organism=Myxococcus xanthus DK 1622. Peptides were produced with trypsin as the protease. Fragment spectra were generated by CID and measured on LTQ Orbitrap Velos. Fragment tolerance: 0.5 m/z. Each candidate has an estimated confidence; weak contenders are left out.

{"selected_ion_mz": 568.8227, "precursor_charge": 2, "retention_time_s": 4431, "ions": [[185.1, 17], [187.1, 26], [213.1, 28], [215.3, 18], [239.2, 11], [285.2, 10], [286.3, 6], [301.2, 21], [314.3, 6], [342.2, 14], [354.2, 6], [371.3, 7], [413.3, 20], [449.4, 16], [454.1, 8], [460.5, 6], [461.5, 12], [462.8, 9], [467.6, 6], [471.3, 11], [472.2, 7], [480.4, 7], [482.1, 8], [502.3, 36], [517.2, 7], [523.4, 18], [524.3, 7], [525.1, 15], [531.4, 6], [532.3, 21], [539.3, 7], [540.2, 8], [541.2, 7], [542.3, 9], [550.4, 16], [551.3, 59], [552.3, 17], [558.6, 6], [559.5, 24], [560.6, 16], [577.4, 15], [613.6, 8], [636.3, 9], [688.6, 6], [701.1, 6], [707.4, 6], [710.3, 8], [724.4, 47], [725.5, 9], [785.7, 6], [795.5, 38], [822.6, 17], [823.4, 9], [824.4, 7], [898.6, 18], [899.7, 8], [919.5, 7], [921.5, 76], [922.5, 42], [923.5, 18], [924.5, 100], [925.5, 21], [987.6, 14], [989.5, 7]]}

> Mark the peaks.
- b2, 213.1
- y2, 239.2
- a3, 314.3
- b3, 342.2
- b4, 413.3
- y4, 449.4
- y8^2, 462.8
- b9^2, 531.4
- b5-H2O, 542.3
- y5, 577.4
- y6-NH3, 707.4
- y6, 724.4
- y6+i, 725.5
- y7, 795.5
- b8, 898.6
- b8+i, 899.7
- y8, 924.5
- y8+i, 925.5

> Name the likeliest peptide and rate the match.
{"LVEAFKPLYG": "99%"}

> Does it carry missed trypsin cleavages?
None.

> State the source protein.
Lipoprotein (MXAN_6709, Q1CXP7), residues 171 to 180.